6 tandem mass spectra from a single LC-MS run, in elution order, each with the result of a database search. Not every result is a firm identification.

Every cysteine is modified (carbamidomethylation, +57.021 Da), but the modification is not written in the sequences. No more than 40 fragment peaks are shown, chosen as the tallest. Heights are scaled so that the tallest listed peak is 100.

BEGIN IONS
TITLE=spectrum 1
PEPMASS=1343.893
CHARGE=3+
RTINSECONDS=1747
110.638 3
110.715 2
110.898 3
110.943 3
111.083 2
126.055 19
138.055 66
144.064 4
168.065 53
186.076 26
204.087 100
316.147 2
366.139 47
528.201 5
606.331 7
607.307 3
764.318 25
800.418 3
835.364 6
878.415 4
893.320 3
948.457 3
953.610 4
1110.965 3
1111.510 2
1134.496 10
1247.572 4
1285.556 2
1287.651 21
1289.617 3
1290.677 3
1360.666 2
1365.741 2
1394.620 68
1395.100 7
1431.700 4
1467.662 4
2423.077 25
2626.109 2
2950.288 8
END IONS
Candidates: {"GDHNDSYALLGELAPCGSTDK, glycosylated (about 1810 Da of glycan, composition uncertain)": "very likely, 90%"}
Observed mass: 4028.657 Da
Fragment assignments: oxonium HexNAc = 204.087, oxonium HexNAc fragment = 138.055, oxonium HexNAc-2H2O = 168.065, oxonium HexHexNAc = 366.139, oxonium HexNAc-H2O = 186.076, Y1 = 2423.077, y7 = 764.318, y11 = 1134.496, y8 = 835.364, oxonium HexNAc fragment = 144.064, y12 = 1247.572, y14 = 1431.700, Y2 = 2626.109, y13 = 1360.666

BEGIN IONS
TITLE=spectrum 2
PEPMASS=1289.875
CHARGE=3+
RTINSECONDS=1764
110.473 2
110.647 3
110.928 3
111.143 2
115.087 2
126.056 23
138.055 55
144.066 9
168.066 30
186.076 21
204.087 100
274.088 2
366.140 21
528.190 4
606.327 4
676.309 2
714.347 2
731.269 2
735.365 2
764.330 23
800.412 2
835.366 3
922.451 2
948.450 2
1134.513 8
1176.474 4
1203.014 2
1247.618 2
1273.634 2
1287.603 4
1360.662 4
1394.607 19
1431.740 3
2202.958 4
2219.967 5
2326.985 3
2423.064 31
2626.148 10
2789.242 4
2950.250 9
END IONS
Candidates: {"GDHNDSYALLGELAPCGSTDK plus an N-glycan near 1648 Da; its composition is open": "very likely, 90%"}
Observed mass: 3866.603 Da
Fragment assignments: oxonium HexNAc = 204.087, oxonium HexNAc fragment = 138.055, Y1 = 2423.064, oxonium HexNAc-2H2O = 168.066, y7 = 764.330, oxonium HexHexNAc = 366.140, oxonium HexNAc-H2O = 186.076, Y3^2 = 1394.607, Y2 = 2626.148, oxonium HexNAc fragment = 144.066, Y4 = 2950.250, y11 = 1134.513, Y0 = 2219.967, oxonium Hex2HexNAc = 528.190, y14 = 1431.740, y8 = 835.366, y12 = 1247.618, y9 = 948.450

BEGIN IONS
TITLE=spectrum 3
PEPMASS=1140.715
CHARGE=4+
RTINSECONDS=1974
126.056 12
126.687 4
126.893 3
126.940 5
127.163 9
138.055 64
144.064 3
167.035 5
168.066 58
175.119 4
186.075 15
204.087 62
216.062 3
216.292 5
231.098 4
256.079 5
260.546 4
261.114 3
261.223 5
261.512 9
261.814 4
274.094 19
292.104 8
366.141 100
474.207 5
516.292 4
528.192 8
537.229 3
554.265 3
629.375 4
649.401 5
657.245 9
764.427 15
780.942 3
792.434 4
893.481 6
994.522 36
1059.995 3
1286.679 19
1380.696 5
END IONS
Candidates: not identified
Observed mass: 4558.831 Da

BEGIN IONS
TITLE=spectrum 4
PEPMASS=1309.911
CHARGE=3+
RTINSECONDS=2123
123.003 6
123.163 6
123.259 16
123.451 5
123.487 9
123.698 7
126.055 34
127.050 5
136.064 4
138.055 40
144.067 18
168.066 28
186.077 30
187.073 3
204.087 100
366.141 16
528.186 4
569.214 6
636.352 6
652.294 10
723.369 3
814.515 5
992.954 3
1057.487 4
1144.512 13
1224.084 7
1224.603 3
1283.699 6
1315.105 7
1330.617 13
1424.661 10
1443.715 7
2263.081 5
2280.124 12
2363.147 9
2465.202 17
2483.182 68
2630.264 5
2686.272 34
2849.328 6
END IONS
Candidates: {"TINGIHSNISVSYLEGCYPR carrying about 1648 Da of N-glycan of unsettled composition": "very likely, 90%"}
Observed mass: 3926.711 Da
Fragment assignments: oxonium HexNAc = 204.087, Y1 = 2483.182, oxonium HexNAc fragment = 138.055, Y2 = 2686.272, oxonium HexNAc-H2O = 186.077, oxonium HexNAc-2H2O = 168.066, oxonium HexNAc fragment = 144.067, oxonium HexHexNAc = 366.141, y9 = 1144.512, y11 = 1330.617, Y0 = 2280.124, y5 = 652.294, Y3^2 = 1424.661, y12 = 1443.715, b6 = 636.352, y8 = 1057.487, internal EG = 187.073

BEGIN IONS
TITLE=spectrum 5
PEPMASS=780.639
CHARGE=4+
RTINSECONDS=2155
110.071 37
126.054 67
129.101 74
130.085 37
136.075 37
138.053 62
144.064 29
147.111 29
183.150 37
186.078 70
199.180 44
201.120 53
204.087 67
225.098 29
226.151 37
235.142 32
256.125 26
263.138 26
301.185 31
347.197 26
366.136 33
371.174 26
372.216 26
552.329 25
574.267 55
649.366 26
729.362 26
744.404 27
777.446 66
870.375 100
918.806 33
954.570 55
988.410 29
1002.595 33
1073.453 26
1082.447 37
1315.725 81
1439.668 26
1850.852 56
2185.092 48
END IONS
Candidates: no confident match
Observed mass: 3118.527 Da

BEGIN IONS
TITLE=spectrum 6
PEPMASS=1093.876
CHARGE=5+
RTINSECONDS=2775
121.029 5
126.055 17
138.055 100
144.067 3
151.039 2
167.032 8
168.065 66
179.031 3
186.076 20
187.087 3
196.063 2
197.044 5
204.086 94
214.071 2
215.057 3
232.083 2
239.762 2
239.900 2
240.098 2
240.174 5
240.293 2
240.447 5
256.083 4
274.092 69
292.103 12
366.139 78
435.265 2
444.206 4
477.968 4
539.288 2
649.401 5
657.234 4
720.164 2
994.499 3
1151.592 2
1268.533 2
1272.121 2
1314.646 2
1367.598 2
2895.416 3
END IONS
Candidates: no confident match
Observed mass: 5464.344 Da

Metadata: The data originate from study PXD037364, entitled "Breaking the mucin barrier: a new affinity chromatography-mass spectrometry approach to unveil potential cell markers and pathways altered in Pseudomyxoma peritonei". Organisms in this study: Homo sapiens and Trypanosoma cruzi cruzi. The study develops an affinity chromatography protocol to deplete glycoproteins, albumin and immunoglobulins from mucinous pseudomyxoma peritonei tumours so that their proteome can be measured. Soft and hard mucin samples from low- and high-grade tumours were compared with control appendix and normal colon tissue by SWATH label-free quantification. Protein cleavage by trypsin. Recorded on TripleTOF 6600.